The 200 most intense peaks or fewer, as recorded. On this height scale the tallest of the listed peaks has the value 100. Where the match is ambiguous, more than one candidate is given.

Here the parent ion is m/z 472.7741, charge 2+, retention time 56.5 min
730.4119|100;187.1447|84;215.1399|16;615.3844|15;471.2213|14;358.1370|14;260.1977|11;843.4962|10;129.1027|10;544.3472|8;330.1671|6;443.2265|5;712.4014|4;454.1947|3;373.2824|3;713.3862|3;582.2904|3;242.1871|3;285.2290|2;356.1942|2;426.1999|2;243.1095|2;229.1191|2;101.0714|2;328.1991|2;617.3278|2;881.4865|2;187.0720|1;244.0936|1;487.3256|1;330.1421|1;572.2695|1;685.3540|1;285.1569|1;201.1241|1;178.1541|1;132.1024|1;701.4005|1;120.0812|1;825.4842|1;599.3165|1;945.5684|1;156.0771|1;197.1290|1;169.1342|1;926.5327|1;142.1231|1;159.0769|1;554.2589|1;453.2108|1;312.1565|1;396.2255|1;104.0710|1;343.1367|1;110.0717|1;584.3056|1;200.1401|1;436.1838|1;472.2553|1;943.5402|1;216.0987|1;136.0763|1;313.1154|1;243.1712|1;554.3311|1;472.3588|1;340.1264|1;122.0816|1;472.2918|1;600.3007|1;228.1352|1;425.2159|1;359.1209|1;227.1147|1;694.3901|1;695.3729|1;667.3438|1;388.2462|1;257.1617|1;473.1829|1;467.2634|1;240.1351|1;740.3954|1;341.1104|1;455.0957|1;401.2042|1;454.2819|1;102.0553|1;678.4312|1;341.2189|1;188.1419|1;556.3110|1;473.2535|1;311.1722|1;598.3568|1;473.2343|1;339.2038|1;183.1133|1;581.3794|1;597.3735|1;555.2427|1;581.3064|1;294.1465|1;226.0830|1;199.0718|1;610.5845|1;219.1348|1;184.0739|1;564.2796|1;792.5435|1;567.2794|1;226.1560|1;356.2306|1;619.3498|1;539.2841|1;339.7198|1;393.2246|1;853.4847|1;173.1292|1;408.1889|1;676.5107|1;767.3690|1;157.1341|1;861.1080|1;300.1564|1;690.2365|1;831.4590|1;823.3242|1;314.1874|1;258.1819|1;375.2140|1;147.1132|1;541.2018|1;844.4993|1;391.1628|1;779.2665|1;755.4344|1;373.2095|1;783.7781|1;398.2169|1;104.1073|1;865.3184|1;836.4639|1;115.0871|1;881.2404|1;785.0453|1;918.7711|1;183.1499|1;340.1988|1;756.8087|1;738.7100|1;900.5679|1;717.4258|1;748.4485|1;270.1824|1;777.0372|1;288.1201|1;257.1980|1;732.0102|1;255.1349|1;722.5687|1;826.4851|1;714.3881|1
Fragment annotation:
ion	m/z
y1	132.10
y2	260.20
y3	373.28
y4	487.33
y5	544.35
y6	615.38
y7	730.41
y8	843.50
b2	215.14
b3	330.17
b4	401.20
b6	572.27
b7	685.35
y2-H2O	242.19
y2-NH3	243.17
y6-NH3	598.36
y7-H2O	712.40
y7-NH3	713.39
y8-H2O	825.48
b2-H2O	197.13
b3-H2O	312.16
b6-H2O	554.26
b6-NH3	555.24
b7-H2O	667.34
a2	187.14
a4	373.21
int DA-CO	159.08
int DA	187.07
int NI-CO	200.14
int LD-CO	201.12
int NI	228.14
int LD	229.12
int AGN	243.11
int DAG	244.09
int GNI	285.16
int LDA	300.16
int AGNI	356.19
int NIK	356.23
int DAGN	358.14
y7-NH3+i	714.39
y8-H2O+i	826.49
y8+i	844.50
Ranked matches:
1. TLDAGNIKL, 0.99
Molecular formula: C41H73N11O14
Calculated mass: 943.5338 Da
Error: -0.2 ppm
Backbone bonds with an ion: 8 of 8
Taxon: Homo sapiens
Residues the ladder does not order: none

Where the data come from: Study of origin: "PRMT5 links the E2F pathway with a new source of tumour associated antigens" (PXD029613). Sampled organism(s): Homo sapiens. The spectra come from peptides that were not subjected to protease digestion. MS instrument: Orbitrap Fusion Lumos.